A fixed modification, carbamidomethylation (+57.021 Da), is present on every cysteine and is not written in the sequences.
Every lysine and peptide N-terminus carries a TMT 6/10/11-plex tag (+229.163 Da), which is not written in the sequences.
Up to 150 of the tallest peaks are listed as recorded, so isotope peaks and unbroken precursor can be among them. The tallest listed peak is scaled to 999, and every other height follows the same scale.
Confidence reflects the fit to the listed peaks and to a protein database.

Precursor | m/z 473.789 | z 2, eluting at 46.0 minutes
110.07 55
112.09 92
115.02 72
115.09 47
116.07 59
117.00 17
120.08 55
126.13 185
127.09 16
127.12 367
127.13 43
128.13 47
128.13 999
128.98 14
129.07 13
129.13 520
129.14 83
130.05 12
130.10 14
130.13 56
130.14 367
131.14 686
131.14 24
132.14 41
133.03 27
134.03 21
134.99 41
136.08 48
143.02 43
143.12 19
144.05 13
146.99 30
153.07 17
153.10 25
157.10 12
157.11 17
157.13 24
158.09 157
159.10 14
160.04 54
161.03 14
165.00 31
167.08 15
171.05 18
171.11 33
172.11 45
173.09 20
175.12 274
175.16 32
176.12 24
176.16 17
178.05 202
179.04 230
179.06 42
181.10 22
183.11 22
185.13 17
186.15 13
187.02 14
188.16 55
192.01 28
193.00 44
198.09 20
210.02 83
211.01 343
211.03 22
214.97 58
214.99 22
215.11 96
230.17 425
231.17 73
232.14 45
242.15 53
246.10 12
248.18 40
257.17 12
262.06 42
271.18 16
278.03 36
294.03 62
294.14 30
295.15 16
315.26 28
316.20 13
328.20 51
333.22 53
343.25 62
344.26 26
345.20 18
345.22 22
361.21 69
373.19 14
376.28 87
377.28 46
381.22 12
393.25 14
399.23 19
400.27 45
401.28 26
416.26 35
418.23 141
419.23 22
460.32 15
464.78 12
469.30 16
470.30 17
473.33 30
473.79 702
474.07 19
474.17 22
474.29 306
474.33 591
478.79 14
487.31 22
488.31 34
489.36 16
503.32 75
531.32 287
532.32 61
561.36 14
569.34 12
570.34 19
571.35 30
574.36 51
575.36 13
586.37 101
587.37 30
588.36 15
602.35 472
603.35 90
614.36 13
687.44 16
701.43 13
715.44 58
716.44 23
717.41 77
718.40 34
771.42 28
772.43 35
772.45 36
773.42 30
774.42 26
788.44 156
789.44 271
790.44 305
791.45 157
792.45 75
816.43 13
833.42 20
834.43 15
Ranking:
#1 MGLALGR (prob. 98%)
Formula: C38[13C]4H76N11[15N]O10S | Calculated monoisotopic mass: 945.5633 Da | Bond coverage: 6 of 6 | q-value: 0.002
Assignments: Imm-R-NH3 (112.09), tag reporter (126.13), tag reporter (127.12), tag reporter (127.13), tag reporter (128.13), tag reporter (128.13), tag reporter (129.13), tag reporter (129.14), tag reporter (130.13), tag reporter (130.14), tag reporter (131.14), tag reporter (131.14), tag reporter isotope (132.14), y1-H2O+ (157.11), y1-NH3+ (158.09), y1-NH3+ isotope (159.10), y1+ (175.12), y1+ isotope (176.12), y2-NH3+ (215.11), tag ion (230.17), tag ion isotope (231.17), y2+ (232.14), int(GLA) (242.15), y3-NH3+ (328.20), a1+ (333.22), y3+ (345.22), b1+ (361.21), y4-NH3+ (399.23), y4+ (416.26), b2+ (418.23), b2+ isotope (419.23), precursor-H2O++ (464.78), precursor++ (473.79), precursor++ isotope (474.29), a3+ (503.32), b3+ (531.32), b3+ isotope (532.32), y6-NH3+ (569.34), a4+ (574.36), a4+ isotope (575.36), y6+ (586.37), y6+ isotope (587.37), b4+ (602.35), b4+ isotope (603.35), a5+ (687.44), b5+ (715.44), b5+ isotope (716.44)

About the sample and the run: The proteins were cleaved with trypsin.